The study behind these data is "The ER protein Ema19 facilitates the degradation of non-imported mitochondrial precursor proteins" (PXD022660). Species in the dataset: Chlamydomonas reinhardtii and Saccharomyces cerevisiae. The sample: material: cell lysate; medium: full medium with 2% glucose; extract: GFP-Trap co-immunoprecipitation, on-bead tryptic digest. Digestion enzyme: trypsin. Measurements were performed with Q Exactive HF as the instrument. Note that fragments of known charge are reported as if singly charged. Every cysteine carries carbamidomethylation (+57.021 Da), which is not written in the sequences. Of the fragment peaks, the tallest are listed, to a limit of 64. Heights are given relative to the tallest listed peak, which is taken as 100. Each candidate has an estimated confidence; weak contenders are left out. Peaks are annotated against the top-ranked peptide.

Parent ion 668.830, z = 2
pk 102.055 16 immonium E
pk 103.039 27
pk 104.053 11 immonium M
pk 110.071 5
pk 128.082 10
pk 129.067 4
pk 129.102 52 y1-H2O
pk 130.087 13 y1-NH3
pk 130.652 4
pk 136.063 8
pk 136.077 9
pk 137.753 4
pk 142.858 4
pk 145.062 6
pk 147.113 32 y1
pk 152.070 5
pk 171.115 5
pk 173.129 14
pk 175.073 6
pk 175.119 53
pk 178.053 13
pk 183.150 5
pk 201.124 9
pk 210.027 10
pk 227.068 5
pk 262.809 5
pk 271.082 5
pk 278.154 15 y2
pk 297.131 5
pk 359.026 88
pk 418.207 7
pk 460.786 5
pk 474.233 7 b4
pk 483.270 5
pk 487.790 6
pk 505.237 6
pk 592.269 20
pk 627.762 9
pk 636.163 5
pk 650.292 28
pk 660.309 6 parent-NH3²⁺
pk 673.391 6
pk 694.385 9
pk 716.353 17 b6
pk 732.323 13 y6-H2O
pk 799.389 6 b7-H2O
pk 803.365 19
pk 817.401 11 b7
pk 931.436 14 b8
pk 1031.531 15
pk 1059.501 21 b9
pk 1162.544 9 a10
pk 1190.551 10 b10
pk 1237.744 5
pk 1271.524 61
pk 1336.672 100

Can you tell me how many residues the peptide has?
It has 11 residues.

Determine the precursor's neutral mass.
(m/z − 1.00728) × 2 = 1335.645 Da.

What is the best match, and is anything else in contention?
- TRSELETNQMK, 99%

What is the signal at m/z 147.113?
The ion y1 accounts for m/z 147.113: the last residue (K), charge 1+.

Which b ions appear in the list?
b4, b6, b7, b8, b9 and b10.

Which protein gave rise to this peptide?
ABC transporter ATP-binding protein ARB1 (ARB1, P40024, Saccharomyces cerevisiae), residues 314 to 324.

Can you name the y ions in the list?
y1 and y2.